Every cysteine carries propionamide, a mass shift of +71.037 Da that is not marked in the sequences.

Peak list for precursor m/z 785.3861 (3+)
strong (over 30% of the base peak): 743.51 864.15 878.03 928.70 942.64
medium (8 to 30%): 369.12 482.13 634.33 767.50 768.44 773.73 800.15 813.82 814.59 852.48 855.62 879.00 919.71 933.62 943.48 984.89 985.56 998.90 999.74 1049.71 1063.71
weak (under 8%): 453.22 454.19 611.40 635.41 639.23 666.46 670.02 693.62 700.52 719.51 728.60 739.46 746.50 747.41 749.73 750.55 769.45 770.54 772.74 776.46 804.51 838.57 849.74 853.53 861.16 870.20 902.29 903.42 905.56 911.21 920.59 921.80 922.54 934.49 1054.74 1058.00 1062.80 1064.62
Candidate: EVEIEGAGALHEGEWITLN[Deamidated]GTK
Confidence: 95%
Theoretical neutral mass: 2353.1438 Da
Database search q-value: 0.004
Observed mass: 2353.136 Da
Peak annotations: {"y6": 634.33, "y7 +I": 747.41, "y8 +W": 933.62, "y15++": 813.82, "y17++ +GA": 878.03, "y18++ +E": 942.64, "y19++ +I": 998.90, "y20++ +E": 1063.71, "b15++": 804.51, "b4-H2O": 453.22, "b8-H2O": 767.50, "y6 iso1": 635.41, "b8-H2O iso1": 768.44, "y8 iso1": 934.49}

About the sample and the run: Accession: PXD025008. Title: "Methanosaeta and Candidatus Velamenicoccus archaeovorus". Metaproteomics of a methanogenic limonene-degrading enrichment culture containing Methanosaeta and the Omnitrophica (OP3) epibiont Candidatus Velamenicoccus archaeovorus, to study its predatory metabolism. Two replicate cultures were split by differential centrifugation into three cell fractions (10kS cells, 100S aggregates, 100S cells), each separated by SDS-PAGE into 10 gel slices. Proteolysis: trypsin. Peptides were fragmented with CID and the spectra were recorded on LTQ Orbitrap Velos. MS2 resolution: low (0.5 m/z tolerance).